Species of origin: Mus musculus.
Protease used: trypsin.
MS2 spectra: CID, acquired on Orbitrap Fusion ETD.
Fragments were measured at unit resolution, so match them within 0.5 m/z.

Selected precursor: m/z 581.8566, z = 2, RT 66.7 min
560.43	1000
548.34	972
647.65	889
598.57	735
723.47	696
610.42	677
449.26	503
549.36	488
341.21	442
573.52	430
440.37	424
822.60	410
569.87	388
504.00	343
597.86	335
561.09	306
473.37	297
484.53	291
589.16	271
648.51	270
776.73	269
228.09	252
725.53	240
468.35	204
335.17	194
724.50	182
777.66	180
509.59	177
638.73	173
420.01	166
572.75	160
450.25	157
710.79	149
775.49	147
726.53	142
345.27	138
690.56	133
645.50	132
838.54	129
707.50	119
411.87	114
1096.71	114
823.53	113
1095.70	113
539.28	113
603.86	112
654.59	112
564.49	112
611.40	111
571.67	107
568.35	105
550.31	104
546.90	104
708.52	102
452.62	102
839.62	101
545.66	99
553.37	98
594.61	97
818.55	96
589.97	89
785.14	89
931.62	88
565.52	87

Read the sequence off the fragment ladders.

Since the precursor at m/z 581.8566 has charge 2+, its neutral mass is 1161.699 Da.

Reading from the C-terminal end, the y series starts at water plus a proton (19.018):
y(n) 345.27: +326.25 = perhaps Y + Y
y(n) 473.37: +128.10 = K/Q
y(n) 610.42: +137.05 = H
y(n) 723.47: +113.05 = L/I
y(n) 822.60: +99.13 = V
From the final y ion to the whole peptide (MH+): 340.11 = a gap that this step does not resolve

b fragments, read from the N-terminus, starting with one proton (1.007):
b2 228.09: +227.08 = a gap consistent with A + R, or K/Q + V, or L/I + N
b3 341.21: +113.12 = L/I
b4 440.37: +99.16 = V
b5 553.37: +113.00 = L/I
b6 690.56: +137.19 = H
b7 818.55: +127.99 = K/Q
b8 931.62: +113.07 = L/I
What remains between the final b ion and the whole peptide (MH+, less water)? 213.08 = a gap consistent with G + R, or N + V

What the steps support is [227.08]LVLH(K/Q)L[213.08]; they leave the rest open. Leu and Ile weigh the same, so both are written L.

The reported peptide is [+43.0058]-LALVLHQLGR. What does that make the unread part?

Gap 227.08 -> [+43.0058]-LA (227.127)
Gap 213.08 -> GR (213.123)
Peptide mass: 1161.698 Da (calculated).

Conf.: very likely, 85%
Marked peaks: 723.47: y6 | 610.42: y5 | 341.21: b3 | 440.37: b4 | 822.60: y7 | 504.00: y9 2+ | 473.37: y4 | 228.09: b2 | 468.35: y8 2+ | 724.50: y6 13C | 345.27: y3 | 690.56: b6 | 411.87: y7 2+ | 823.53: y7 13C | 611.40: y5 13C | 553.37: b5 | 818.55: b7 | 931.62: b8